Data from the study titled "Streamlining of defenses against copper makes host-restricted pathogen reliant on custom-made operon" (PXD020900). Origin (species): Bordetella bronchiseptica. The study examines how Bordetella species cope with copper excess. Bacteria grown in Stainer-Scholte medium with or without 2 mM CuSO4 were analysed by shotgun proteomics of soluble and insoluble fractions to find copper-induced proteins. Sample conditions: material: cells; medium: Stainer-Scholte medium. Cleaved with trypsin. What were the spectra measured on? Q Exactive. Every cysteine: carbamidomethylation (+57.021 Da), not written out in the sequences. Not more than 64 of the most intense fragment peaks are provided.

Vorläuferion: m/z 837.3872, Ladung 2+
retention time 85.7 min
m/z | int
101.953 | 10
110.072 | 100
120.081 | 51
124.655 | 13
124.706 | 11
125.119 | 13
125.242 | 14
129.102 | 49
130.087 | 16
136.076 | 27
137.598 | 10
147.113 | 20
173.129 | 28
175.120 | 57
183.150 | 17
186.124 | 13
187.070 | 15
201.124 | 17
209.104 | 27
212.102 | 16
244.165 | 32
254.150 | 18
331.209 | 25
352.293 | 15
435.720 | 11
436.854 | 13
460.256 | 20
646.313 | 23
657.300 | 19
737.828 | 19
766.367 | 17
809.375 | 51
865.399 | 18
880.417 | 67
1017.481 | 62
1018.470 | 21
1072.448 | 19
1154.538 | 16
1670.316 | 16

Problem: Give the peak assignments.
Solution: {"110.072": "imm. H", "120.081": "imm. F", "136.076": "imm. Y", "173.129": "a2", "175.120": "y1", "201.124": "b2", "209.104": "int HA", "331.209": "y3", "460.256": "y4", "646.313": "y6", "657.300": "b6", "809.375": "y7", "865.399": "b8", "880.417": "y8", "1017.481": "y9", "1154.538": "y10"}

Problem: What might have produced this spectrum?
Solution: SLFGDHHAYGEEGVR 0.99

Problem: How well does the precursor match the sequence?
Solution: A theoretical m/z of 837.3870 puts the error at +0.3 ppm.